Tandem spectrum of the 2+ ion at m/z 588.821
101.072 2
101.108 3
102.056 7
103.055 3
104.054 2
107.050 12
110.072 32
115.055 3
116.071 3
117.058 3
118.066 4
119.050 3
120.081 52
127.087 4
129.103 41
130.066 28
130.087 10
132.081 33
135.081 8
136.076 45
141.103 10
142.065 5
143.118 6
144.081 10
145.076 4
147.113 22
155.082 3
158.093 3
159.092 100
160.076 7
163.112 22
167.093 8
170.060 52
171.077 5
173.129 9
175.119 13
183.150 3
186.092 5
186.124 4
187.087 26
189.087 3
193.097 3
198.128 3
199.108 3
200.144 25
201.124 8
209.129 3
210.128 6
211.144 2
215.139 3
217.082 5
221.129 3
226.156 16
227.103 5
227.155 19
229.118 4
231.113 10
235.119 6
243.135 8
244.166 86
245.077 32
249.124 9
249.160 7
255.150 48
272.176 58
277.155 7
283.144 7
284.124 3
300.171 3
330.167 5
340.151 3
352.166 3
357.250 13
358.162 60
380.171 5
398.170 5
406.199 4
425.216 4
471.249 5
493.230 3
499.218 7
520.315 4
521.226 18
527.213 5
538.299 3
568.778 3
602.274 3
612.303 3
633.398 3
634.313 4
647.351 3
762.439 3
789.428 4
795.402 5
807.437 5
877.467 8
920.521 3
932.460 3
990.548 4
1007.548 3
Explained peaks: 147.113 -> y1; 244.166 -> y2; 357.250 -> y3; 520.315 -> y4; 633.398 -> y5; 762.439 -> y6; 877.467 -> y7; 990.548 -> y8; 300.171 -> b2; 129.103 -> y1-H2O; 130.087 -> y1-NH3; 226.156 -> y2-H2O; 272.176 -> a2; 340.151 -> IDE-H2O internal; 358.162 -> IDE internal; 406.199 -> ELY internal; 471.249 -> IDEL internal; 521.226 -> DELY internal; 101.108 -> K immonium; 102.056 -> E immonium; 136.076 -> Y immonium; 159.092 -> W immonium
Potential peptides:
1) WIDELYLPK, near certain
Modified residues: none
Calculated mass: 1175.6227 Da
Protein match: Serpin family A member 3 (SERPINA3, F6ZLR1)
Protein's organism: Equus caballus
Measured neutral mass: 1175.627 Da

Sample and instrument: This sample is of Equus caballus origin. The sample: material: synovial fluid; extract: native (no depletion). Proteins were digested with trypsin. MS instrument: Q Exactive.